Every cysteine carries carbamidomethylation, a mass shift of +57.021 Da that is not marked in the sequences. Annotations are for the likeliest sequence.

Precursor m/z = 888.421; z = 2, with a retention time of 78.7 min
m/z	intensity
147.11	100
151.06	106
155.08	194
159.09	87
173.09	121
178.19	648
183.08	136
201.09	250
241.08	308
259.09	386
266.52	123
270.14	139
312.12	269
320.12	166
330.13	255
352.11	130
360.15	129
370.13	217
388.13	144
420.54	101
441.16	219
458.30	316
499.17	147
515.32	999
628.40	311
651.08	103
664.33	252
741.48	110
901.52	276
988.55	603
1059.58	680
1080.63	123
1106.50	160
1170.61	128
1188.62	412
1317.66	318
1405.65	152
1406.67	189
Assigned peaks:
147.11 y1 +K
458.30 y4 +PTL
515.32 y5 +G
628.40 y6 +L
741.48 y7 +L
901.52 y8 +C
988.55 y9 +S
1059.58 y10 +A
1188.62 y11 +E
1317.66 y12 +E
201.09 b2 +EA
330.13 b3 +E
1170.61 y11-H2O
183.08 b2-H2O
312.12 b3-H2O
441.16 b4-H2O
173.09 a2
155.08 internal GP
241.08 internal EE-H2O
259.09 internal EE
370.13 internal EEE-H2O
388.13 internal EEE
Leading candidate: EAEEEEASCLLGPTLK
P(correct): 0.99
PTMs: only the fixed ones | Molecular formula: C74H122N18O30S | Calculated mass: 1774.8295 Da | Matched intensity: 71% | Bonds covered: 12 of 15 | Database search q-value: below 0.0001 | Protein match: Taperin (TPRN, Q4KMQ1) | Residues: 528-543 | Protein's organism: Homo sapiens | Residues the ladder does not order: E1-A2, P13-L15

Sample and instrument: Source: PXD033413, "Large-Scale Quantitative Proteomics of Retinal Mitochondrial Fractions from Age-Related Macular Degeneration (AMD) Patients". The material is from Homo sapiens. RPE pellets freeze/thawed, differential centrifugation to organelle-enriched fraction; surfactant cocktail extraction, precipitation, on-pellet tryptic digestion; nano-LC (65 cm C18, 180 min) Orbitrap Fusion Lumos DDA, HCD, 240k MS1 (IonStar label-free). Sample details: material: retinal pigment epithelium, organelle-enriched fraction; clinical group: early AMD (Minnesota Grading System stage 2). Protein digestion was performed with trypsin. The experiment used Orbitrap Fusion Lumos as its mass spectrometer.